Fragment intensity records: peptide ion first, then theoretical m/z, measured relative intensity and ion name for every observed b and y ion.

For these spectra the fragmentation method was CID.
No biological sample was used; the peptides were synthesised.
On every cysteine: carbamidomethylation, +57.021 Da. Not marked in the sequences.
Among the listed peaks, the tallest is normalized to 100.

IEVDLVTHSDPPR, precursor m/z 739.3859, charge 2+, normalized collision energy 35
243.134 ; intensité 1 b2
272.172 ; intensité 1 y2
342.202 ; intensité 1 b3
354.675 ; intensité 1 y6^2
369.224 ; intensité 68 y3
405.199 ; intensité 1 y7^2
454.733 ; intensité 1 y8^2
457.229 ; intensité 3 b4
484.251 ; intensité 1 y4
511.275 ; intensité 1 y9^2
568.788 ; intensité 1 y10^2
570.313 ; intensité 2 b5
571.283 ; intensité 3 y5
603.804 ; intensité 1 b11^2
618.323 ; intensité 5 y11^2
652.330 ; intensité 1 b12^2
669.382 ; intensité 3 b6
708.342 ; intensité 6 y6
770.429 ; intensité 1 b7
809.390 ; intensité 12 y7
907.488 ; intensité 4 b8
908.458 ; intensité 7 y8
994.520 ; intensité 3 b9
1021.543 ; intensité 3 y9
1109.547 ; intensité 100 b10
1136.569 ; intensité 2 y10
1206.600 ; intensité 1 b11
1235.638 ; intensité 2 y11
1303.653 ; intensité 1 b12
1364.680 ; intensité 1 y12

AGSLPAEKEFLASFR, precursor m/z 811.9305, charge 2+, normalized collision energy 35
322.187 ; intensité 1 y2
329.182 ; intensité 2 b4
409.219 ; intensité 7 y3
426.235 ; intensité 5 b5
435.229 ; intensité 1 y7^2
442.230 ; intensité 1 b9^2
480.257 ; intensité 10 y4
497.272 ; intensité 2 b6
499.277 ; intensité 1 y8^2
563.798 ; intensité 1 y9^2
572.306 ; intensité 1 b11^2
593.341 ; intensité 6 y5
599.317 ; intensité 3 y10^2
626.314 ; intensité 4 b7
647.843 ; intensité 100 y11^2
651.340 ; intensité 1 b13^2
704.385 ; intensité 8 y12^2
724.875 ; intensité 1 b14^2
740.409 ; intensité 17 y6
754.409 ; intensité 3 b8
776.412 ; intensité 5 y14^2
869.452 ; intensité 21 y7
883.452 ; intensité 3 b9
997.547 ; intensité 23 y8
1030.520 ; intensité 4 b10
1126.589 ; intensité 13 y9
1143.604 ; intensité 3 b11
1197.626 ; intensité 8 y10
1214.642 ; intensité 5 b12
1294.679 ; intensité 57 y11
1301.674 ; intensité 1 b13
1407.763 ; intensité 1 y12
1448.742 ; intensité 1 b14
1494.795 ; intensité 1 y13

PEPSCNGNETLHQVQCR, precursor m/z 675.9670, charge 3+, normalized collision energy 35
227.103 ; intensité 6 b2
232.108 ; intensité 1 y3^2
324.155 ; intensité 1 b3
335.150 ; intensité 1 y2
411.187 ; intensité 1 b4
414.201 ; intensité 1 y6^2
463.208 ; intensité 1 y3
470.743 ; intensité 1 y7^2
521.267 ; intensité 4 y8^2
562.277 ; intensité 2 y4
571.218 ; intensité 1 b5
642.809 ; intensité 1 y10^2
668.783 ; intensité 1 b12^2
685.261 ; intensité 1 b6
690.335 ; intensité 2 y5
728.341 ; intensité 3 y12^2
732.812 ; intensité 1 b13^2
742.282 ; intensité 1 b7
782.346 ; intensité 1 b14^2
808.357 ; intensité 3 y13^2
827.394 ; intensité 2 y6
846.376 ; intensité 1 b15^2
851.873 ; intensité 3 y14^2
856.325 ; intensité 1 b8
900.399 ; intensité 100 y15^2
926.391 ; intensité 1 b16^2
940.478 ; intensité 1 y7
964.921 ; intensité 1 y16^2
985.368 ; intensité 1 b9
1041.526 ; intensité 1 y8
1086.416 ; intensité 1 b10
1170.568 ; intensité 1 y9
1199.500 ; intensité 1 b11
1284.611 ; intensité 1 y10
1336.559 ; intensité 1 b12

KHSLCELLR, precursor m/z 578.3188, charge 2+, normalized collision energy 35
175.119 ; intensité 1 y1
266.161 ; intensité 2 b2
288.203 ; intensité 1 y2
345.684 ; intensité 1 y5^2
353.193 ; intensité 1 b3
378.179 ; intensité 1 b6^2
401.287 ; intensité 2 y3
402.226 ; intensité 1 y6^2
434.721 ; intensité 1 b7^2
466.277 ; intensité 1 b4
491.263 ; intensité 1 b8^2
514.271 ; intensité 100 y8^2
530.330 ; intensité 2 y4
626.308 ; intensité 1 b5
690.360 ; intensité 2 y5
755.350 ; intensité 2 b6
803.444 ; intensité 6 y6
868.435 ; intensité 1 b7
890.476 ; intensité 19 y7
981.519 ; intensité 2 b8
1027.535 ; intensité 6 y8

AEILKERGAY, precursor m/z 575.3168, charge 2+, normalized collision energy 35
182.081 ; intensité 3 y1
201.087 ; intensité 24 b2
253.118 ; intensité 1 y2
298.145 ; intensité 1 y5^2
310.140 ; intensité 1 y3
314.171 ; intensité 41 b3
362.193 ; intensité 9 y6^2
418.735 ; intensité 13 y7^2
420.751 ; intensité 8 b7^2
427.255 ; intensité 9 b4
449.261 ; intensité 5 b8^2
466.241 ; intensité 20 y4
475.277 ; intensité 100 y8^2
484.780 ; intensité 13 b9^2
539.798 ; intensité 11 y9^2
555.350 ; intensité 1 b5
595.283 ; intensité 52 y5
684.393 ; intensité 7 b6
723.378 ; intensité 78 y6
836.462 ; intensité 52 y7
840.494 ; intensité 4 b7
897.515 ; intensité 1 b8
949.547 ; intensité 14 y8
968.552 ; intensité 3 b9
1078.589 ; intensité 1 y9

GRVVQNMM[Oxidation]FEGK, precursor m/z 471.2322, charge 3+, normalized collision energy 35
147.113 ; intensité 6 y1
157.103 ; intensité 1 b3^2
167.092 ; intensité 1 y3^2
204.134 ; intensité 20 y2
206.637 ; intensité 1 b4^2
214.130 ; intensité 2 b2
240.626 ; intensité 4 y4^2
270.666 ; intensité 32 b5^2
313.198 ; intensité 6 b3
314.144 ; intensité 12 y5^2
327.688 ; intensité 19 b6^2
333.177 ; intensité 10 y3
379.664 ; intensité 42 y6^2
393.208 ; intensité 55 b7^2
412.267 ; intensité 20 b4
466.726 ; intensité 1 b8^2
480.245 ; intensité 55 y4
500.715 ; intensité 11 y8^2
540.260 ; intensité 21 b9^2
540.325 ; intensité 21 b5
550.249 ; intensité 3 y9^2
604.781 ; intensité 29 b10^2
627.281 ; intensité 100 y5
633.292 ; intensité 12 b11^2
654.368 ; intensité 24 b6
677.834 ; intensité 1 y11^2
758.321 ; intensité 24 y6
785.409 ; intensité 5 b7
872.364 ; intensité 19 y7
932.444 ; intensité 2 b8
1079.512 ; intensité 1 b9
1099.491 ; intensité 1 y9

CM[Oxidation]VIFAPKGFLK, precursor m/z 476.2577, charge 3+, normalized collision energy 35
147.113 ; intensité 5 y1
204.136 ; intensité 1 y3^2
260.197 ; intensité 4 y2
296.694 ; intensité 1 y5^2
308.073 ; intensité 11 b2
345.221 ; intensité 22 y6^2
380.739 ; intensité 22 y7^2
407.142 ; intensité 9 b3
407.265 ; intensité 9 y3
464.287 ; intensité 37 y4
482.243 ; intensité 3 b8^2
510.754 ; intensité 44 b9^2
510.816 ; intensité 44 y9^2
520.226 ; intensité 12 b4
560.350 ; intensité 100 y10^2
584.288 ; intensité 17 b10^2
592.382 ; intensité 10 y5
633.868 ; intensité 10 y11^2
667.294 ; intensité 15 b5
689.434 ; intensité 23 y6
738.331 ; intensité 15 b6
760.472 ; intensité 4 y7
835.384 ; intensité 1 b7
907.540 ; intensité 8 y8
1020.501 ; intensité 1 b9
1020.624 ; intensité 1 y9
1167.569 ; intensité 1 b10

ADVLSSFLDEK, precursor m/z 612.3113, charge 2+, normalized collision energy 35
187.071 ; intensité 2 b2
276.155 ; intensité 5 y2
286.140 ; intensité 29 b3
326.171 ; intensité 1 y5^2
369.687 ; intensité 1 y6^2
391.182 ; intensité 23 y3
399.224 ; intensité 22 b4
413.203 ; intensité 1 y7^2
469.745 ; intensité 1 y8^2
486.256 ; intensité 18 b5
504.266 ; intensité 10 y4
519.279 ; intensité 17 y9^2
573.288 ; intensité 4 b6
576.793 ; intensité 1 y10^2
651.335 ; intensité 14 y5
720.356 ; intensité 6 b7
738.367 ; intensité 36 y6
825.399 ; intensité 100 y7
833.440 ; intensité 14 b8
938.483 ; intensité 46 y8
948.467 ; intensité 8 b9
1037.551 ; intensité 10 y9
1077.510 ; intensité 4 b10
1152.578 ; intensité 1 y10

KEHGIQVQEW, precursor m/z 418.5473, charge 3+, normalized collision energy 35
205.097 ; intensité 22 y1
258.145 ; intensité 1 b2
283.158 ; intensité 1 b5^2
334.140 ; intensité 5 y2
347.188 ; intensité 2 b6^2
395.204 ; intensité 1 b3
396.722 ; intensité 7 b7^2
452.225 ; intensité 3 b4
460.751 ; intensité 38 b8^2
462.198 ; intensité 2 y3
498.749 ; intensité 1 y8^2
525.272 ; intensité 100 b9^2
561.267 ; intensité 1 y4
563.270 ; intensité 1 y9^2
565.309 ; intensité 1 b5
689.325 ; intensité 1 y5
693.368 ; intensité 1 b6
792.436 ; intensité 1 b7

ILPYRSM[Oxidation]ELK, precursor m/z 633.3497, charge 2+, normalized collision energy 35
227.175 ; intensité 4 b2
260.197 ; intensité 13 y2
312.157 ; intensité 1 y5^2
322.200 ; intensité 1 b5^2
324.228 ; intensité 1 b3
365.716 ; intensité 1 b6^2
389.239 ; intensité 2 y3
439.234 ; intensité 1 b7^2
471.739 ; intensité 1 y7^2
487.292 ; intensité 2 b4
503.755 ; intensité 2 b8^2
520.266 ; intensité 100 y8^2
536.275 ; intensité 1 y4
560.297 ; intensité 3 b9^2
576.808 ; intensité 13 y9^2
623.307 ; intensité 2 y5
643.393 ; intensité 1 b5
730.425 ; intensité 1 b6
779.408 ; intensité 2 y6
877.460 ; intensité 1 b7
942.471 ; intensité 7 y7
1006.503 ; intensité 22 b8
1039.524 ; intensité 37 y8
1119.587 ; intensité 9 b9
1152.608 ; intensité 1 y9

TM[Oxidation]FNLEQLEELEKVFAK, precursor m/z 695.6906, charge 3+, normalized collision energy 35
218.150 ; intensité 1 y2
249.090 ; intensité 3 b2
296.694 ; intensité 1 y5^2
361.216 ; intensité 1 y6^2
365.218 ; intensité 1 y3
396.159 ; intensité 1 b3
417.758 ; intensité 1 y7^2
464.287 ; intensité 1 y4
482.279 ; intensité 2 y8^2
510.202 ; intensité 1 b4
592.382 ; intensité 2 y5
603.342 ; intensité 3 y10^2
623.286 ; intensité 3 b5
667.372 ; intensité 11 y11^2
721.424 ; intensité 2 y6
731.893 ; intensité 6 y12^2
752.328 ; intensité 1 b6
788.435 ; intensité 8 y13^2
811.393 ; intensité 1 b13^2
834.508 ; intensité 2 y7
845.457 ; intensité 9 y14^2
860.927 ; intensité 2 b14^2
880.387 ; intensité 1 b7
918.991 ; intensité 100 y15^2
934.461 ; intensité 1 b15^2
963.551 ; intensité 3 y8
969.979 ; intensité 1 b16^2
992.508 ; intensité 4 y16^2
993.471 ; intensité 2 b8
1092.594 ; intensité 1 y9
1122.514 ; intensité 1 b9
1205.678 ; intensité 1 y10
1251.556 ; intensité 1 b10
1333.736 ; intensité 1 y11
1364.640 ; intensité 1 b11
1462.779 ; intensité 1 y12
1493.683 ; intensité 1 b12
1575.863 ; intensité 1 y13
1621.778 ; intensité 1 b13

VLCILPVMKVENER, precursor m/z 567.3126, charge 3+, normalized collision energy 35
175.119 ; intensité 1 y1
213.160 ; intensité 5 b2
274.127 ; intensité 1 y4^2
304.162 ; intensité 1 y2
373.190 ; intensité 6 b3
387.709 ; intensité 1 y6^2
418.204 ; intensité 1 y3
453.229 ; intensité 1 y7^2
486.274 ; intensité 2 b4
502.763 ; intensité 1 y8^2
527.811 ; intensité 1 b9^2
547.247 ; intensité 1 y4
551.290 ; intensité 6 y9^2
599.359 ; intensité 2 b5
607.832 ; intensité 9 y10^2
641.867 ; intensité 1 b11^2
646.315 ; intensité 1 y5
664.374 ; intensité 29 y11^2
696.411 ; intensité 1 b6
698.888 ; intensité 1 b12^2
744.389 ; intensité 100 y12^2
763.409 ; intensité 1 b13^2
774.410 ; intensité 1 y6
795.480 ; intensité 1 b7
800.931 ; intensité 4 y13^2
905.451 ; intensité 1 y7
926.520 ; intensité 1 b8
1004.519 ; intensité 1 y8
1054.615 ; intensité 1 b9
1101.572 ; intensité 1 y9
1214.656 ; intensité 1 y10

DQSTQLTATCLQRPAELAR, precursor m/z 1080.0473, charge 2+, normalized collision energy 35
331.125 ; intensité 1 b3
359.240 ; intensité 6 y3
432.173 ; intensité 1 b4
488.283 ; intensité 1 y4
527.312 ; intensité 1 y9^2
559.320 ; intensité 1 y5
560.231 ; intensité 1 b5
607.327 ; intensité 2 y10^2
656.373 ; intensité 25 y6
673.315 ; intensité 1 b6
693.370 ; intensité 3 y12^2
743.893 ; intensité 1 y13^2
752.365 ; intensité 3 b13^2
774.363 ; intensité 1 b7
800.891 ; intensité 4 b14^2
812.474 ; intensité 1 y7
836.410 ; intensité 1 b15^2
845.400 ; intensité 1 b8
864.465 ; intensité 4 y15^2
914.989 ; intensité 2 y16^2
940.532 ; intensité 2 y8
946.448 ; intensité 1 b9
957.473 ; intensité 1 b17^2
958.505 ; intensité 9 y17^2
992.991 ; intensité 6 b18^2
1022.534 ; intensité 100 y18^2
1053.616 ; intensité 4 y9
1106.478 ; intensité 1 b10
1213.647 ; intensité 1 y10
1219.562 ; intensité 1 b11
1314.695 ; intensité 1 y11
1347.621 ; intensité 1 b12
1385.732 ; intensité 1 y12
1486.779 ; intensité 2 y13
1503.722 ; intensité 7 b13
1599.864 ; intensité 1 y14
1600.775 ; intensité 1 b14
1671.812 ; intensité 1 b15
1727.922 ; intensité 1 y15
1800.854 ; intensité 5 b16
1828.970 ; intensité 1 y16
1913.939 ; intensité 1 b17
1916.002 ; intensité 1 y17
1984.976 ; intensité 4 b18